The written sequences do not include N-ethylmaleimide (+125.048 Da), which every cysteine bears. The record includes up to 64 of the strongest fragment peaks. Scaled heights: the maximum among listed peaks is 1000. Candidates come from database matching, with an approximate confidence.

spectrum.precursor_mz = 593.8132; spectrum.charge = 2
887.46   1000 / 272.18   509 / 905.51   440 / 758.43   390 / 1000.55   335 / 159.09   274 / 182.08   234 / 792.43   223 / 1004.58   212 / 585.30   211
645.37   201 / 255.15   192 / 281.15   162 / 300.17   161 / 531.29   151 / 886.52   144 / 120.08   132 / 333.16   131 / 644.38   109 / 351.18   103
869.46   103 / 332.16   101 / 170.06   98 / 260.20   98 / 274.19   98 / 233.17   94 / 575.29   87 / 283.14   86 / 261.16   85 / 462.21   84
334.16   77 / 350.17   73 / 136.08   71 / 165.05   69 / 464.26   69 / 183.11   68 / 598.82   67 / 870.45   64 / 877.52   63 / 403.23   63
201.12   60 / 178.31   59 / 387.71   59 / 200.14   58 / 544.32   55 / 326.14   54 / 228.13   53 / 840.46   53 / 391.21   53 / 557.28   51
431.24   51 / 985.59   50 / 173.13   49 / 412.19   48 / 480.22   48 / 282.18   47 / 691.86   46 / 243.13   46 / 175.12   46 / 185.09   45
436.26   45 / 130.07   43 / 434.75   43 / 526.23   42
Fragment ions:
m/z 887.46: y7
m/z 272.18: a2
m/z 1000.55: y8
m/z 159.09: immonium W
m/z 585.30: p-NH3++
m/z 300.17: b2
m/z 531.29: y4
m/z 644.38: y5
m/z 274.19: y2
m/z 403.23: y3
m/z 175.12: y1
m/z 526.23: b4-NH3
Best candidate: WLENLQEVR
Match confidence: 99%
Modified residues: none
Intensity explained: 37%
Bond coverage: 7 of 8
Order not fixed by the main ion series: E3-N4

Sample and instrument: The study's record names Yarrowia lipolytica and Rhodotorula toruloides. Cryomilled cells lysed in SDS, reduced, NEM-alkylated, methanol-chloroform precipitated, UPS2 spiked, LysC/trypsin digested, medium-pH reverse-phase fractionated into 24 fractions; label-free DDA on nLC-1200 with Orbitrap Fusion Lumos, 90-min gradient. Sample details: strain: IFO0880; material: cells; method: label-free data-dependent acquisition, Orbitrap Fusion Lumos. The protein sample was treated with trypsin for digestion. How were the ions fragmented? By HCD.